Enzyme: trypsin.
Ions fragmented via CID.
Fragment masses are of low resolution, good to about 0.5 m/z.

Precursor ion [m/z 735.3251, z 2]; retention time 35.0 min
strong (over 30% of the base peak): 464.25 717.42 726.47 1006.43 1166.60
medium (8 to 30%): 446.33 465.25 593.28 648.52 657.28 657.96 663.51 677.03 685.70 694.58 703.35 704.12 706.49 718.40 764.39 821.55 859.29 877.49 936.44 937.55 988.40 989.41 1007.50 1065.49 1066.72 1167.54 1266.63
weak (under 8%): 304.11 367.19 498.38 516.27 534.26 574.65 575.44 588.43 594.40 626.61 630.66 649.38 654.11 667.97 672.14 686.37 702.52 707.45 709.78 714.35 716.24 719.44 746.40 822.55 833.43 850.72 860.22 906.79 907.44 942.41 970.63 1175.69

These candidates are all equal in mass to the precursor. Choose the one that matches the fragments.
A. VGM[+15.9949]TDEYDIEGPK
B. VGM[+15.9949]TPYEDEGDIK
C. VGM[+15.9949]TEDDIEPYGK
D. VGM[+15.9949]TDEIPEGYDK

The answer is C, VGM[+15.9949]TEDDIEPYGK. Counting the matched b and y ions gives 8 for A, 5 for B, 17 for C and 9 for D.

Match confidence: 99%
Fragment ions:
| m/z | ion |
|---|---|
| 304.11 | b3 |
| 367.19 | y3 |
| 446.33 | y4-H2O |
| 464.25 | y4 |
| 465.25 | y4 iso1 |
| 516.27 | b5-H2O |
| 534.26 | b5 |
| 593.28 | y5 |
| 594.40 | y5 iso1 |
| 648.52 | y11-H2O++ |
| 657.28 | y11++ |
| 677.03 | y12-H2O++ |
| 706.49 | y6 |
| 707.45 | y6 iso1 |
| 726.47 | parent-H2O++ |
| 746.40 | b7-H2O |
| 764.39 | b7 |
| 821.55 | y7 |
| 822.55 | y7 iso1 |
| 859.29 | b8-H2O |
| 860.22 | b8-H2O iso1 |
| 877.49 | b8 |
| 936.44 | y8 |
| 937.55 | y8 iso1 |
| 988.40 | b9-H2O |
| 989.41 | b9-H2O iso1 |
| 1006.43 | b9 |
| 1007.50 | b9 iso1 |
| 1065.49 | y9 |
| 1166.60 | y10 |
| 1167.54 | y10 iso1 |
| 1266.63 | b11 |